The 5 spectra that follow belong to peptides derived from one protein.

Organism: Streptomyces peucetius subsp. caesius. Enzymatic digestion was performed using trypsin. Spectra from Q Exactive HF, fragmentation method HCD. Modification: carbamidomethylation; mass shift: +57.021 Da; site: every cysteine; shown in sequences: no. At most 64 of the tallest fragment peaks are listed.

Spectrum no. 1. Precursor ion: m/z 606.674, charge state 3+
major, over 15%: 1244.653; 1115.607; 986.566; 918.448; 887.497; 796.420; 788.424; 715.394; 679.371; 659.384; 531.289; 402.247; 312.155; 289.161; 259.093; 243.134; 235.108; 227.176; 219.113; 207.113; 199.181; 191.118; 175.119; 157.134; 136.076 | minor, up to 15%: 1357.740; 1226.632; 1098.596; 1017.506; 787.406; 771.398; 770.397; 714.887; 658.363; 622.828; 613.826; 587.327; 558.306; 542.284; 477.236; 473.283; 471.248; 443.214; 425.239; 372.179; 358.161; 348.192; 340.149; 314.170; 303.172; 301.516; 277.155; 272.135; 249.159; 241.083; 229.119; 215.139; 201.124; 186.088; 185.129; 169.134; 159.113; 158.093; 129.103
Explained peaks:
y(1): 175.119
y(2): 289.161
y(3): 402.247
y(4): 531.289
y(5): 659.384
y(6): 788.424
y(7): 887.497
y(8): 986.566
y(9): 1115.607
y(9) 2+: 558.306
y(10): 1244.653
y(10) 2+: 622.828
y(11): 1357.740
y(11) 2+: 679.371
y(12) 2+: 714.887
y(13) 2+: 796.420
b(2): 227.176
y(1)-NH3: 158.093
y(2)-NH3: 272.135
y(6)-NH3: 771.398
y(10)-H2O: 1226.632
y(10)-H2O 2+: 613.826
a(2): 199.181
internal AL-CO: 157.134
internal AL: 185.129
internal EV-CO: 201.124
internal YA-CO: 207.113
internal LE-CO: 215.139
internal EV: 229.119
internal YA: 235.108
internal EE-H2O: 241.083
internal LE: 243.134
internal LY-CO: 249.159
internal EE: 259.093
internal LY: 277.155
internal ALE: 314.170
internal EEV-H2O: 340.149
internal LYA: 348.192
internal EEV: 358.161
internal LEE: 372.179
internal ALEE: 443.214
internal LEEV: 471.248
internal YALE: 477.236
Y immonium: 136.076
y(12) 2+ isotope: 715.394
Interpretation: LLYALEEVVEKELNR - 99%

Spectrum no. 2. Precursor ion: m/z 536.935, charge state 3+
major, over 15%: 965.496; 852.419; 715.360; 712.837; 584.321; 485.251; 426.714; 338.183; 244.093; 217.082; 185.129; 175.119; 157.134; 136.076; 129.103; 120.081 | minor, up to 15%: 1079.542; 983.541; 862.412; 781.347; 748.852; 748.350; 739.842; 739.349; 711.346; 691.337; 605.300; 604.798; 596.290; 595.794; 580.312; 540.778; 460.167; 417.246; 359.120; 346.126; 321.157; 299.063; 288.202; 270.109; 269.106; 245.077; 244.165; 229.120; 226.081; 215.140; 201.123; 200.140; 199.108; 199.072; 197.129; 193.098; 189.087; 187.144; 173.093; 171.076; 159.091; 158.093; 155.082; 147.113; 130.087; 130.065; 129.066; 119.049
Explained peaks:
y(1): 175.119
y(2): 338.183
y(3): 485.251
y(4): 584.321
y(5): 715.360
y(6): 852.419
y(6) 2+: 426.714
y(7): 965.496
y(8): 1079.542
y(9) 2+: 604.798
y(11) 2+: 712.837
y(12) 2+: 748.350
b(2): 185.129
y(1)-NH3: 158.093
y(2)-NH3: 321.157
y(9)-H2O 2+: 595.794
y(9)-NH3 2+: 596.290
y(12)-NH3 2+: 739.842
a(2): 157.134
internal AT-H2O: 155.082
internal AT: 173.093
internal TD-CO: 189.087
internal TD-H2O: 199.072
internal TD: 217.082
internal EN-H2O: 226.081
internal EN: 244.093
internal DE: 245.077
internal HM: 269.106
internal TDE: 346.126
internal DEN: 359.120
internal TDEN: 460.167
F immonium: 120.081
Y immonium: 136.076
y(9) 2+ isotope: 605.300
y(12) 2+ isotope: 748.852
Interpretation: IATDENLHMVFYR - 99%

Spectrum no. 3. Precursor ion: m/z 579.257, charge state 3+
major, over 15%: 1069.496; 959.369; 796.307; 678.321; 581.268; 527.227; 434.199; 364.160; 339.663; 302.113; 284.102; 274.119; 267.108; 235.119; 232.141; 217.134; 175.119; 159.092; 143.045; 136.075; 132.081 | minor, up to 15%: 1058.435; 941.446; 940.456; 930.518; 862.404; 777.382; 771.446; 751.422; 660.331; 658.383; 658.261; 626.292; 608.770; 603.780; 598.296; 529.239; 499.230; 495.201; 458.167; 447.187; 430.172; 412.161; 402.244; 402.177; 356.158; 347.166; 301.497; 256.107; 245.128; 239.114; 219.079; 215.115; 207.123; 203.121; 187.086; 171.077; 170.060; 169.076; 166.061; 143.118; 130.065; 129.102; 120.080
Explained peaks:
y(1): 175.119
y(2): 232.141
y(3): 347.166
y(4): 434.199
y(5): 581.268
y(6): 678.321
y(6) 2+: 339.663
y(7): 777.382
y(8): 940.456
y(9): 1069.496
y(10) 2+: 603.780
b(2): 302.113
b(6): 796.307
b(7): 959.369
b(8): 1058.435
y(2)-NH3: 215.115
b(2)-H2O: 284.102
a(2): 274.119
internal PH-CO: 207.123
internal PF-CO: 217.134
internal PH: 235.119
internal HE-CO: 239.114
internal PF: 245.128
internal HE: 267.108
internal PHE: 364.160
internal HEY-H2O: 412.161
internal HEY: 430.172
internal PFSD: 447.187
internal MPHE: 495.201
internal PHEY: 527.227
internal HEYV: 529.239
internal PHEYV: 626.292
F immonium: 120.080
Y immonium: 136.075
W immonium: 159.092
Interpretation: DWMPHEYVPFSDGR - 99%

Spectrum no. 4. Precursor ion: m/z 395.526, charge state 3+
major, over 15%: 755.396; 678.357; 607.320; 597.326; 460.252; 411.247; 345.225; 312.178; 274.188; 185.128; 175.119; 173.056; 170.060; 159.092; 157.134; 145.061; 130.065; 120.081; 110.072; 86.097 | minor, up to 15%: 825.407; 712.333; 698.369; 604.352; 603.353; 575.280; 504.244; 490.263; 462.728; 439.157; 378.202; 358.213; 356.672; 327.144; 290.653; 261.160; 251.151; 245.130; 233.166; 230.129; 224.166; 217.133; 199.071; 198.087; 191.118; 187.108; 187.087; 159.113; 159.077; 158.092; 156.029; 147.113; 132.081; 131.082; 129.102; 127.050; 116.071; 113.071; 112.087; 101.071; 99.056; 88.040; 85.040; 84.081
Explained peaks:
y(1): 175.119
y(2): 312.178
y(3): 411.247
y(4): 597.326
y(5): 698.369
y(6): 755.396
y(6) 2+: 378.202
b(2): 173.056
y(1)-NH3: 158.092
y(4)-NH3 2+: 290.653
y(7)-NH3 2+: 462.728
a(1): 88.040
a(2): 145.061
H immonium: 110.072
R-NH3 immonium: 112.087
W immonium: 159.092
Interpretation: DGAWGTWVHR - 99%

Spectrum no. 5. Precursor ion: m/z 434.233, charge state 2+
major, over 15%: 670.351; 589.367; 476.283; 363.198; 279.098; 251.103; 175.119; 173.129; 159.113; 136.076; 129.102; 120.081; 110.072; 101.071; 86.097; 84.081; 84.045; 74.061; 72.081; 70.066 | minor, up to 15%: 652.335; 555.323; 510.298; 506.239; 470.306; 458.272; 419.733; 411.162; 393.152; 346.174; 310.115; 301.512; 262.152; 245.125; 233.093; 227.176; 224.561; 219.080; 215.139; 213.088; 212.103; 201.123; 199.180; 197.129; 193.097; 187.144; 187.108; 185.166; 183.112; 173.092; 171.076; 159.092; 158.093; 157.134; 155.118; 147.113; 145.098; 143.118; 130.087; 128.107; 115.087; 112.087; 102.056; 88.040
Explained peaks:
y(1): 175.119
y(2): 262.152
y(3): 363.198
y(4): 476.283
y(5): 589.367
b(2): 279.098
y(1)-NH3: 158.093
y(2)-NH3: 245.125
y(3)-NH3: 346.174
y(4)-H2O: 458.272
a(1): 88.040
a(2): 251.103
T immonium: 74.061
L/I immonium: 86.097
R-NH3 immonium: 112.087
Y immonium: 136.076
Interpretation: DYLLTSR - 99%

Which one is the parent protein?
Acyl-ACP desaturase (OGH68_32470, A0ABY6III7).

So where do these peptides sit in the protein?
LLYALEEVVEKELNR (19-33), DWMPHEYVPFSDGR (40-53), DGAWGTWVHR (104-113), DYLLTSR (127-133), IATDENLHMVFYR (197-209).

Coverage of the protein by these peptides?
Covered residues: 59/325 (18%).